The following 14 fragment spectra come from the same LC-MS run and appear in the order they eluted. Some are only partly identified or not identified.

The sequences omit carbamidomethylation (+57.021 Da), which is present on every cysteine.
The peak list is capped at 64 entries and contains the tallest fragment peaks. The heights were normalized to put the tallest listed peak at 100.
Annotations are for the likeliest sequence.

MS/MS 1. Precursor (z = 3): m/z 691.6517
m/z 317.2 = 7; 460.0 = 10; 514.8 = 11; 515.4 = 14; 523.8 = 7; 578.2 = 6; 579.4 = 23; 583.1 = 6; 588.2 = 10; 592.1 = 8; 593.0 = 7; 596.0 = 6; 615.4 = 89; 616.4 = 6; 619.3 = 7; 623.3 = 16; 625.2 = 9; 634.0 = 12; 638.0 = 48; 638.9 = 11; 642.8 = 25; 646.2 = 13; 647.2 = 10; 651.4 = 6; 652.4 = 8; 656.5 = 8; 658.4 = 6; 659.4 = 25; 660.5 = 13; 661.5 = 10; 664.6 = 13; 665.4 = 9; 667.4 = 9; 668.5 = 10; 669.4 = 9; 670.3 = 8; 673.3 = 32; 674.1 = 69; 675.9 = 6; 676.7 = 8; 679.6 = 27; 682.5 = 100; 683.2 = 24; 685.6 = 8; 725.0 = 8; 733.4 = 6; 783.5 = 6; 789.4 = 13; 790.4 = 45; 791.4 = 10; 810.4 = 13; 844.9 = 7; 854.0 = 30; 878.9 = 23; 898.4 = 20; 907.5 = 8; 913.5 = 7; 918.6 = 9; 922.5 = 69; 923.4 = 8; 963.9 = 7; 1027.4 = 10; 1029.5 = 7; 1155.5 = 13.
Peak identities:
- y3 +GLK, 317.2
- y7, 733.4
- y8 +G, 790.4
- y9 +K, 918.6
- y9++, 460.0
- y10++ +Q, 523.8
- y11++ +E, 588.2
- y14++ +SAD, 725.0
- y15++ +E, 789.4
- y16++ +E, 854.0
- y17++ +H, 922.5
- y17+++, 615.4
- b5, 625.2
- b7 +SA, 783.5
- b8 +D, 898.4
- b9 +E, 1027.4
- b10 +Q, 1155.5
- b10++, 578.2
- b11++ +K, 642.8
- b16++, 878.9
- b17++ +G, 907.5
- b18++ +L, 963.9
- y10-NH3, 1029.5
- y16-H2O++, 844.9
- y17-H2O++, 913.5
- y6 or y12++, 646.2
- y8 isotope, 791.4
ID: TQHEESADEQKGSEAEGLK
Match confidence: near certain
Mass error: +1.9 ppm
Bonds covered: 13 of 18

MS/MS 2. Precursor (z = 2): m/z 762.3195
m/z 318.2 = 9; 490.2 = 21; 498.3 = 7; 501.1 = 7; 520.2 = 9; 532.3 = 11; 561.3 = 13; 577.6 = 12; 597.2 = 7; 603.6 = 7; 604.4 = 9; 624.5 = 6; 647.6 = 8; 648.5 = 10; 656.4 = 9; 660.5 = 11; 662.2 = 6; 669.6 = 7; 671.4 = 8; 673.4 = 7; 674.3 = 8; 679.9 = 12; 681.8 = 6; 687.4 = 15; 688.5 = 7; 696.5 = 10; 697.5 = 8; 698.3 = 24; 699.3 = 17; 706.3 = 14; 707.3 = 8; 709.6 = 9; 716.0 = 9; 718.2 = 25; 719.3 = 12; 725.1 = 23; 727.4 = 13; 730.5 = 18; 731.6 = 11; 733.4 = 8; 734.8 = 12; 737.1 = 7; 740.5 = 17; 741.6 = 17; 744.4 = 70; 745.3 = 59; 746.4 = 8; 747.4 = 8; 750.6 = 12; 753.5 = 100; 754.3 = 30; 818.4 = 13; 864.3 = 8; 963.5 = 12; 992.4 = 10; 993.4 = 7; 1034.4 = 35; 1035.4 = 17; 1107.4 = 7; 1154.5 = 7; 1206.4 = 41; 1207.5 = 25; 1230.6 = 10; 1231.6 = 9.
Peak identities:
- y4, 318.2
- y6 +DV, 532.3
- y7 +Q, 660.5
- y9 +GT, 818.4
- b6, 706.3
- b8 +GT, 864.3
- b9 +Q, 992.4
- b10 +D, 1107.4
- b11 +V, 1206.4
- y8-NH3, 744.4
- precursor-H2O++, 753.5
- b6 isotope, 707.3
- b9 isotope, 993.4
- b11 isotope, 1207.5
ID: TVQDDM(ox)GTQDVGQGG
Match confidence: very likely
Mass error: +2.5 ppm
Bonds covered: 5 of 14

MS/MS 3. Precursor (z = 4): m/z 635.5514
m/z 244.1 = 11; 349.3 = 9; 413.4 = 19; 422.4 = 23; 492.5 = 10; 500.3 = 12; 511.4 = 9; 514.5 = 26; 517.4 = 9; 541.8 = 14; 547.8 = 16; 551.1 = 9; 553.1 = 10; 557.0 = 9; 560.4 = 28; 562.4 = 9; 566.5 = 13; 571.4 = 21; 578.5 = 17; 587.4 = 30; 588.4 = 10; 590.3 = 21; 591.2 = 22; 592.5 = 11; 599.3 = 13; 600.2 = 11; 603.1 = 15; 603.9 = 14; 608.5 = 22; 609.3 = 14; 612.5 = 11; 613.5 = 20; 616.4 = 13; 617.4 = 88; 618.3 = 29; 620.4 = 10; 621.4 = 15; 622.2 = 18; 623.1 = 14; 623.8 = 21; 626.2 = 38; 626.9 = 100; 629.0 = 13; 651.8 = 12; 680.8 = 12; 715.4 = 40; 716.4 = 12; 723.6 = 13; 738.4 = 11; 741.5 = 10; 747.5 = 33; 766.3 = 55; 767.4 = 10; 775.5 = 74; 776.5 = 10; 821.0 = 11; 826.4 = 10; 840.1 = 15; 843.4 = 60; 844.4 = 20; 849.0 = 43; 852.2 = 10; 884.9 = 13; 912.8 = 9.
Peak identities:
- y11++, 623.8
- b6, 747.5
ID: DLLM(ox)EEDDMALAN(deam)VVMQEAQKK selected as M+1
Match confidence: toss-up
Could also be: DLLM(ox)EEDDMALANVVMQ(deam)EAQKK selected as M+1 (long shot); DLLM(ox)EEDDMALANVVMQEAQ(deam)KK selected as M+1 (long shot)

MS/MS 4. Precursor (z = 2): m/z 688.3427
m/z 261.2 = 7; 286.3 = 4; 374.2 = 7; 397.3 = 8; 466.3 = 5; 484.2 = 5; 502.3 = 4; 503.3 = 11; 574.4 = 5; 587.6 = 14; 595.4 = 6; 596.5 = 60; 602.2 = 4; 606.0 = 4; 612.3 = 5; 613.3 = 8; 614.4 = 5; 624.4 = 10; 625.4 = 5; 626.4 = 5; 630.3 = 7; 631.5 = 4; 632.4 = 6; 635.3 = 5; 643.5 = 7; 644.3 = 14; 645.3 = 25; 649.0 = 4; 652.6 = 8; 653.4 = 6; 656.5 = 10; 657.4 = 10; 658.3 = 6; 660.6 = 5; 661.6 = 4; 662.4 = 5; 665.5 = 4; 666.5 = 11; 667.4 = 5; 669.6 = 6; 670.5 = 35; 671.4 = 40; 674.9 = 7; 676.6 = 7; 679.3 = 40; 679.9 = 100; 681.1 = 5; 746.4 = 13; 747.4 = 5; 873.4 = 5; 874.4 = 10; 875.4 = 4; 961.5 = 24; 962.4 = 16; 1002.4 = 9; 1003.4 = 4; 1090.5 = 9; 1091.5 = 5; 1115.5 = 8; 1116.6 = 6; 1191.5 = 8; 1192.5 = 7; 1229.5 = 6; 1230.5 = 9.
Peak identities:
- y2 +NK, 261.2
- y3 +L, 374.2
- y4 +E, 503.3
- y5 +E, 632.4
- y6 +N, 746.4
- y7 +Q, 874.4
- y8 +S, 961.5
- y9 +E, 1090.5
- y10 +T, 1191.5
- y10++, 596.5
- b3 +ALT, 286.3
- b5 +ES, 502.3
- b6 +Q, 630.3
- b8 +NE, 873.4
- b9 +E, 1002.4
- b10 +L, 1115.5
- b11 +N, 1229.5
- b4-H2O, 397.3
- b5-H2O, 484.2
- b6-H2O, 612.3
- b6-NH3, 613.3
- precursor-H2O++, 679.3
- y6 isotope, 747.4
- y7 isotope, 875.4
- y8 isotope, 962.4
- b9 isotope, 1003.4
- y9 isotope, 1091.5
- b10 isotope, 1116.6
- y10 isotope, 1192.5
ID: ALTESQNEELNK
Match confidence: very likely
Mass error: +5.9 ppm
Bonds covered: 10 of 11

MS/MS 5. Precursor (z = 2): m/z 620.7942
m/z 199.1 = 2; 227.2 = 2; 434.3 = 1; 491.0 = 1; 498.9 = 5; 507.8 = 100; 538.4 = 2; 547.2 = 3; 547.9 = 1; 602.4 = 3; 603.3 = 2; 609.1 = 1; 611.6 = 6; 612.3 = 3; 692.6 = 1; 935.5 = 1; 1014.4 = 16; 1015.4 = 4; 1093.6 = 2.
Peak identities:
- y10, 1014.4
- y10++, 507.8
- b2 +LL, 227.2
- b9, 935.5
- b11 +SA, 1093.6
- b11++, 547.2
- y10-H2O++, 498.9
- b11-H2O++, 538.4
- a2, 199.1
- y10 isotope, 1015.4
ID: LLPSANHSDSAE
Match confidence: very likely
Mass error: +0.6 ppm
Bonds covered: 3 of 11

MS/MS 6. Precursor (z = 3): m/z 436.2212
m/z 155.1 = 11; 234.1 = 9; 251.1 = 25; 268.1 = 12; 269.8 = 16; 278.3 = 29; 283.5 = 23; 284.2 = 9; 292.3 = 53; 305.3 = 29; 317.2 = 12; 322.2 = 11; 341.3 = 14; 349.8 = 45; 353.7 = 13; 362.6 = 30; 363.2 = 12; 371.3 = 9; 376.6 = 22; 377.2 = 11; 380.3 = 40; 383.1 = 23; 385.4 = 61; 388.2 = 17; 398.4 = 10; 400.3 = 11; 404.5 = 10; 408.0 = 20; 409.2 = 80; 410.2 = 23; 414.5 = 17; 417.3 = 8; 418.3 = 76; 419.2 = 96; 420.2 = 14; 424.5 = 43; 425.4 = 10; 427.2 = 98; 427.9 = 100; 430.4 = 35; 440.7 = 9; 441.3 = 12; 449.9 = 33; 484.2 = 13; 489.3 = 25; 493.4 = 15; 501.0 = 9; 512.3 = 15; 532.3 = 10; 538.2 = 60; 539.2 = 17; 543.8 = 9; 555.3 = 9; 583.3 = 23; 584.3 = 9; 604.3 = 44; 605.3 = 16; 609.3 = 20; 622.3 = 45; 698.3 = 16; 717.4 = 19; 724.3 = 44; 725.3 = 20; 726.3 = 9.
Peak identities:
- y2 +FR, 322.2
- y3 +S, 409.2
- y4 +E, 538.2
- y5 +A, 609.3
- y6 +D, 724.3
- y6++, 362.6
- y7++ +A, 398.4
- b5, 512.3
- b6 +A, 583.3
- b6++, 292.3
- b7 +D, 698.3
- b7++, 349.8
- b8++ +A, 385.4
- b9++ +E, 449.9
- b10++ +S, 493.4
- precursor-H2O+++, 430.4
- y3 isotope, 410.2
- y4 isotope, 539.2
- b6 isotope, 584.3
- y6 isotope, 725.3
ID: LRGNAADAESFR
Match confidence: near certain
Mass error: -0.6 ppm
Bonds covered: 6 of 11

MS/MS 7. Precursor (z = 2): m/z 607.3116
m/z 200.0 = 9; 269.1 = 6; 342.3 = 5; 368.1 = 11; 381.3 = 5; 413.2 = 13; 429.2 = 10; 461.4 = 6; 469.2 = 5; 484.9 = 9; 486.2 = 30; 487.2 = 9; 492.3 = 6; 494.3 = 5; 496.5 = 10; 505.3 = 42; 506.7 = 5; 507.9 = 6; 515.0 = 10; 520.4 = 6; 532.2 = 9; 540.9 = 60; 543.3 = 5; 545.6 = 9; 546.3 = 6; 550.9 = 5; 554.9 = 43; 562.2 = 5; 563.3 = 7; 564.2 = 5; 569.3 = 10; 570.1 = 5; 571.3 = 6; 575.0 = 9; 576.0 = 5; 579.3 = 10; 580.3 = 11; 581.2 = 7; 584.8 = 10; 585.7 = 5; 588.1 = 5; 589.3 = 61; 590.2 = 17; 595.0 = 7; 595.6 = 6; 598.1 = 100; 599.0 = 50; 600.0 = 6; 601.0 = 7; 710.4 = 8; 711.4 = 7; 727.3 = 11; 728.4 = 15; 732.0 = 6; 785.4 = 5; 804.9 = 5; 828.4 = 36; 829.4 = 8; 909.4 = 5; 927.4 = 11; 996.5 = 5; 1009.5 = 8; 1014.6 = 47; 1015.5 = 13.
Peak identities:
- y3 +HVS, 342.3
- y4 +S, 429.2
- y5 +G, 486.2
- y7 +QL, 727.3
- y8 +T, 828.4
- y9 +V, 927.4
- y10 +S, 1014.6
- y10++, 507.9
- b2 +AQ, 200.0
- b5 +SVT, 487.2
- b7 +QL, 728.4
- b8 +G, 785.4
- b10 +SH, 1009.5
- b10++, 505.3
- b11++ +V, 554.9
- y9-H2O, 909.4
- y10-H2O, 996.5
- b3-H2O, 269.1
- b4-H2O, 368.1
- b5-H2O, 469.2
- b7-H2O or y7-NH3, 710.4
- precursor-H2O++, 598.1
- y8 isotope, 829.4
- y10 isotope, 1015.5
ID: AQSVTQLGSHVS
Match confidence: near certain
Mass error: -1.0 ppm
Bonds covered: 9 of 11

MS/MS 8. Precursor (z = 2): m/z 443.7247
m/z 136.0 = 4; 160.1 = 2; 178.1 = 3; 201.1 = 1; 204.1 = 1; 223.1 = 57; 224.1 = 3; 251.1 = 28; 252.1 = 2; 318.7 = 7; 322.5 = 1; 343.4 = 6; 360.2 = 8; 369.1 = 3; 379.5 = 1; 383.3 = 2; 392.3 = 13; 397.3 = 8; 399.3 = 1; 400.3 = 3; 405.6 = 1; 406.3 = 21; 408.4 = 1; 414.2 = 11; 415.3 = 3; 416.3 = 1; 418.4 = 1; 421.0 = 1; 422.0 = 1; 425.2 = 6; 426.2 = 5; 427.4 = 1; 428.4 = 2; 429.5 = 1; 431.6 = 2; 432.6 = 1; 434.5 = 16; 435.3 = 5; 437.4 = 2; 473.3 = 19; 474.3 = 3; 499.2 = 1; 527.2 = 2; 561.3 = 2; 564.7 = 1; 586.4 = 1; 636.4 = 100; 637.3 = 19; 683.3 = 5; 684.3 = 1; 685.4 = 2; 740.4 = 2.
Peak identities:
- y4, 360.2
- y5 +L, 473.3
- y6 +Y, 636.4
- y6++, 318.7
- y7++ +Y, 400.3
- b2 +SY, 251.1
- b3 +Y, 414.2
- b4 +L, 527.2
- b5 +R, 683.3
- b7++ +GA, 406.3
- a2, 223.1
- precursor-H2O++, 434.5
- Imm-Y, 136.0
- b3 isotope, 415.3
- y5 isotope, 474.3
- y6 isotope, 637.3
- b5 isotope, 684.3
ID: SYYLRGAG
Match confidence: near certain
Mass error: +0.4 ppm
Bonds covered: 6 of 7

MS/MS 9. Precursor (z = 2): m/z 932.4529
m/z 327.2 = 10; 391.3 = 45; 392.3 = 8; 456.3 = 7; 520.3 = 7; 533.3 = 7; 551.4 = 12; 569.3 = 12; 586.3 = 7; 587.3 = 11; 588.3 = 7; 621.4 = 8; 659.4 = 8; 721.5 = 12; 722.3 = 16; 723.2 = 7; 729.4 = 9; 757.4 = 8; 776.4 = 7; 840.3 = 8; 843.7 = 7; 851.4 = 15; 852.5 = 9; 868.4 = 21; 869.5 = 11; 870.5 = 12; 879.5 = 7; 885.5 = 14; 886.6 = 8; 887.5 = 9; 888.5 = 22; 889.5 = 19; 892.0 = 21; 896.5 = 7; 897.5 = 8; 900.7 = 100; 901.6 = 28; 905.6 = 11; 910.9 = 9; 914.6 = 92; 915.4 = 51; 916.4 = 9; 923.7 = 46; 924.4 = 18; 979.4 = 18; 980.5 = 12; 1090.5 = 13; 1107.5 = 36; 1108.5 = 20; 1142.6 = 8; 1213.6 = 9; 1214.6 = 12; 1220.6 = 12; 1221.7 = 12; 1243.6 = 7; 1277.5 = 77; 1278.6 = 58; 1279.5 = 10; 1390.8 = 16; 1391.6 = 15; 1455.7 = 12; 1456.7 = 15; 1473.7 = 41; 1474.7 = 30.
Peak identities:
- y3 +PM(ox)K, 391.3
- y4 +E, 520.3
- y5 +T, 621.4
- y6 +T, 722.3
- y7 +E, 851.4
- y8 +Q, 979.4
- y9 +Q, 1107.5
- y10 +L, 1220.6
- y11 +G, 1277.5
- y12 +L, 1390.8
- b6, 587.3
- b8 +GL, 757.4
- b9 +Q, 885.5
- b11 +QE, 1142.6
- b12 +T, 1243.6
- b14 +TE, 1473.7
- y9-NH3, 1090.5
- b5-H2O, 456.3
- b6-H2O, 569.3
- b9-NH3, 868.4
- b14-H2O, 1455.7
- b14-NH3, 1456.7
- a8, 729.4
- precursor-H2O++, 923.7
- y3 isotope, 392.3
- y6 isotope, 723.2
- y7 isotope, 852.5
- b9-NH3 isotope, 869.5
- b9 isotope, 886.6
- y8 isotope, 980.5
- y9 isotope, 1108.5
- y11 isotope, 1278.6
- y12 isotope, 1391.6
- b14 isotope, 1474.7
ID: PSTSTLGLQQETTEPM(ox)K
Match confidence: near certain
Mass error: -1.0 ppm
Bonds covered: 10 of 16

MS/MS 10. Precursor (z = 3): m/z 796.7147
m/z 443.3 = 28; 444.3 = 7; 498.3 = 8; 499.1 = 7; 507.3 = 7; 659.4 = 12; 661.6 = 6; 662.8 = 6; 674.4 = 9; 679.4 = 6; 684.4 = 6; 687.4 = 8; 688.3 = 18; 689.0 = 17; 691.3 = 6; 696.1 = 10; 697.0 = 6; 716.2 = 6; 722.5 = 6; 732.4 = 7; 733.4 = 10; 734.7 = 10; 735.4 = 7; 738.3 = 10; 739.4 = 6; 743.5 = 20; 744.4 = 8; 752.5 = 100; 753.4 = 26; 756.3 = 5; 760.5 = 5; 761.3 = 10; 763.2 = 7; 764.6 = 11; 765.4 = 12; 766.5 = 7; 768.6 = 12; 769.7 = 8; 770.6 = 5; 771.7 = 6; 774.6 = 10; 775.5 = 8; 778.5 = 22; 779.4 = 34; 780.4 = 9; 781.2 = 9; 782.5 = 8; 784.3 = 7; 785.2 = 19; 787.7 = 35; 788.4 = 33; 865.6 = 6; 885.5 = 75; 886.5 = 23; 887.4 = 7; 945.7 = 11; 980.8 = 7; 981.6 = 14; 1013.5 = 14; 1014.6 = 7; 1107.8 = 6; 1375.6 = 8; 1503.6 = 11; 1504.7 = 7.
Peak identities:
- y6, 659.4
- y7 +E, 788.4
- y8 +P, 885.5
- y8++, 443.3
- y9 +Q, 1013.5
- y9++, 507.3
- y13++, 778.5
- y16++ +CSS, 945.7
- y17++ +A, 980.8
- y19+++ +LQ, 734.7
- b12, 1375.6
- b12++, 688.3
- b13 +Q, 1503.6
- b13++, 752.5
- b20++, 1107.8
- b12-H2O++, 679.4
- b13-H2O++, 743.5
- y8 isotope, 886.5
- y9 isotope, 1014.6
- b13 isotope, 1504.7
ID: GELQACSSEHYLQPETNGVIR
Match confidence: near certain
Mass error: +2.0 ppm
Bonds covered: 9 of 20

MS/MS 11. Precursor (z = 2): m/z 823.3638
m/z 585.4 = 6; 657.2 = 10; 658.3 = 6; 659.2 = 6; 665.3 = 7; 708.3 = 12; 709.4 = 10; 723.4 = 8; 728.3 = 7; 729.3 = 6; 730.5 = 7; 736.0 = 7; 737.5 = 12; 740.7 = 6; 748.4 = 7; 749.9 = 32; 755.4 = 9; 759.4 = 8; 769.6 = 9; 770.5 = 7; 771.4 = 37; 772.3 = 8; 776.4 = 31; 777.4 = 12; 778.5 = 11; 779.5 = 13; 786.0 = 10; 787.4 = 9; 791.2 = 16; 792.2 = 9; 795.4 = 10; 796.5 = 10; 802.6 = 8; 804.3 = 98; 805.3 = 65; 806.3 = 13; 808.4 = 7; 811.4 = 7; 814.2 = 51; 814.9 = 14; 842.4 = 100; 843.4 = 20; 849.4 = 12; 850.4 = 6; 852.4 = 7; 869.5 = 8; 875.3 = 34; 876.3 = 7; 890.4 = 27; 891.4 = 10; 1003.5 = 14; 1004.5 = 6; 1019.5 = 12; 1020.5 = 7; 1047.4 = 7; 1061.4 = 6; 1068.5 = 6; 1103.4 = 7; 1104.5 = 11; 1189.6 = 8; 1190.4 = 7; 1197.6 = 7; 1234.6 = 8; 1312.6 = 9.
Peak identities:
- y7, 804.3
- y8 +A, 875.3
- y9 +W, 1061.4
- b5, 585.4
- b6 +W, 771.4
- b7 +A, 842.4
- b9 +PE, 1068.5
- b10 +E, 1197.6
- b11 +D, 1312.6
- b13++ +GE, 749.9
- precursor-H2O++, 814.2
- b6 isotope, 772.3
- y7 isotope, 805.3
- b7 isotope, 843.4
- y8 isotope, 876.3
ID: KVIDEWAPEEDGEE
Match confidence: near certain
Mass error: -1.5 ppm
Bonds covered: 7 of 13

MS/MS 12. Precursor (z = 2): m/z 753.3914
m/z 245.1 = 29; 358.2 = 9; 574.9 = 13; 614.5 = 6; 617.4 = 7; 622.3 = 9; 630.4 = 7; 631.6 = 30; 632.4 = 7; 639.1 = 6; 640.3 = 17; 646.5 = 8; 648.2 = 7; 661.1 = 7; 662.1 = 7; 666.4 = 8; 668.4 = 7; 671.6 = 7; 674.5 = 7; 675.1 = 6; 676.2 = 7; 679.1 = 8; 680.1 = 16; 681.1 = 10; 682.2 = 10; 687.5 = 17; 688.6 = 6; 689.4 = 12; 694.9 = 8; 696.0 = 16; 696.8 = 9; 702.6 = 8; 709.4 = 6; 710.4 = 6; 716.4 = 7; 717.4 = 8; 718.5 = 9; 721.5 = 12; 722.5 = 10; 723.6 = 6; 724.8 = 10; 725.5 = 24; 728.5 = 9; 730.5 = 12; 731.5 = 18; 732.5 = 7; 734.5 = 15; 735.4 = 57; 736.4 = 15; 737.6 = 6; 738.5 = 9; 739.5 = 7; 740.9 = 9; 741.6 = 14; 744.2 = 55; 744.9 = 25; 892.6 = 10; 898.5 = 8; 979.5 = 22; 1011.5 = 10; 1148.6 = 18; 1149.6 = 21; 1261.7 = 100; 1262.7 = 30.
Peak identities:
- y2 +PE, 245.1
- y3 +L, 358.2
- y7, 892.6
- y8 +S, 979.5
- y10 +GL, 1149.6
- y11 +L, 1262.7
- y12++ +Q, 696.0
- b8, 898.5
- b9 +L, 1011.5
- b10 +H, 1148.6
- b10++, 574.9
- b11 +L, 1261.7
- b12++ +P, 680.1
- precursor-H2O++, 744.2
ID: DQLGLSFHLHLPE
Match confidence: near certain
Mass error: +0.5 ppm
Bonds covered: 10 of 12

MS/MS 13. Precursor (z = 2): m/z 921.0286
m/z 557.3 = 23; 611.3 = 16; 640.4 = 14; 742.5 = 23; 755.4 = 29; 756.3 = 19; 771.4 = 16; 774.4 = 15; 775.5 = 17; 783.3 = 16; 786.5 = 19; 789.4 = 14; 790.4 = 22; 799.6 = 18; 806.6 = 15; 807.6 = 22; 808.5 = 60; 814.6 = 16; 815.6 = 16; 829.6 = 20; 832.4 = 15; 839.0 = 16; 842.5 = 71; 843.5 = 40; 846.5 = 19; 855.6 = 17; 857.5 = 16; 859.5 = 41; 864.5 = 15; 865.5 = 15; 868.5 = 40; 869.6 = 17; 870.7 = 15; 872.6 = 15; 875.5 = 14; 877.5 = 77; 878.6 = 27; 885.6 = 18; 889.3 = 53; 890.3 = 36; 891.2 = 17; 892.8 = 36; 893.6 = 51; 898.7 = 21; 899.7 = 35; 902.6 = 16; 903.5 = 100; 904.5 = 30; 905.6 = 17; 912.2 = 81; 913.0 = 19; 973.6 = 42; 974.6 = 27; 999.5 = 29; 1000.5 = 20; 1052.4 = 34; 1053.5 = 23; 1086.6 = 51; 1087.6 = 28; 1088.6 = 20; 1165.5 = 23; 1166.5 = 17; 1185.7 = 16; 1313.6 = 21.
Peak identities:
- y8, 842.5
- y9 +M, 973.6
- y10 +L, 1086.6
- y11 +V, 1185.7
- y16++, 864.5
- b7, 755.4
- b8 +L, 868.5
- b9 +M, 999.5
- precursor-H2O++, 912.2
- y8 isotope, 843.5
- b8 isotope, 869.6
- y9 isotope, 974.6
- b9 isotope, 1000.5
- y10 isotope, 1087.6
ID: LVEGEQVLMPITSIALK
Match confidence: very likely
Mass error: +2.5 ppm
Bonds covered: 5 of 16

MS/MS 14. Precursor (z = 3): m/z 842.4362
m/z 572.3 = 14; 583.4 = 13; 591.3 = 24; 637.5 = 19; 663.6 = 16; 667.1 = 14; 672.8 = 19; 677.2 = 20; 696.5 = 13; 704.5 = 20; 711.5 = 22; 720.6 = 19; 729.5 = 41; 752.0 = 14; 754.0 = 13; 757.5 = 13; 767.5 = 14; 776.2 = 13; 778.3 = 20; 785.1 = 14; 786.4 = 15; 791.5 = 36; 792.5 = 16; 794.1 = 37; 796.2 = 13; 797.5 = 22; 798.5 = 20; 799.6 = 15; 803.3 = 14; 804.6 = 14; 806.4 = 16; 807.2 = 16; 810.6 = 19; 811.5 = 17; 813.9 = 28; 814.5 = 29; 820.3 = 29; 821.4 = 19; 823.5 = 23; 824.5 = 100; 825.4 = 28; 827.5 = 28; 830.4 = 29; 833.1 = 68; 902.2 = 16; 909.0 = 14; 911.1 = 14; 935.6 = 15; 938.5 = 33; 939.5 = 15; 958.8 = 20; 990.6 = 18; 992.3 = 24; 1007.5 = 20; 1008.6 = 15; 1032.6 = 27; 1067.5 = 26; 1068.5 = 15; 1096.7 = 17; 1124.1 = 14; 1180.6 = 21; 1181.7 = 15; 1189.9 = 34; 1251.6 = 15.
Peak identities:
- y4, 591.3
- y5 +L, 704.5
- y6 +S, 791.5
- y7 +F, 938.5
- y8 +E, 1067.5
- y9 +I, 1180.6
- y10 +A, 1251.6
- y15++, 935.6
- y16++ +L, 992.3
- b13++, 672.8
- b14++ +I, 729.5
- b15++ +E, 794.1
- b17++ +FS, 911.1
- b20++ +LEE, 1096.7
- b21++ +W, 1189.9
- b12++ or b7-H2O, 637.5
- y6 isotope, 792.5
- y7 isotope, 939.5
- y8 isotope, 1068.5
- y9 isotope, 1181.7
ID: AGAQTLLTFRDVAIEFSLEEWK selected as M+1
Match confidence: toss-up
Could also be: AGAQ(deam)TLLTFRDVAIEFSLEEWK (long shot)

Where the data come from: Synthetic tryptic peptides representing human proteins were made in pools of about 1,000 peptides and measured by LC-MS/MS. Runs differ by peptide pool and by fragmentation method (HCD, CID, ETD, EThCD), to build a spectral library for deep-learning spectrum prediction. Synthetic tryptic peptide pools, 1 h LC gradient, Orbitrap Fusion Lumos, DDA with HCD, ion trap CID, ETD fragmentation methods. How were the ions fragmented? By CID. Fragment tolerance: 0.5 m/z. Source: synthetic peptides.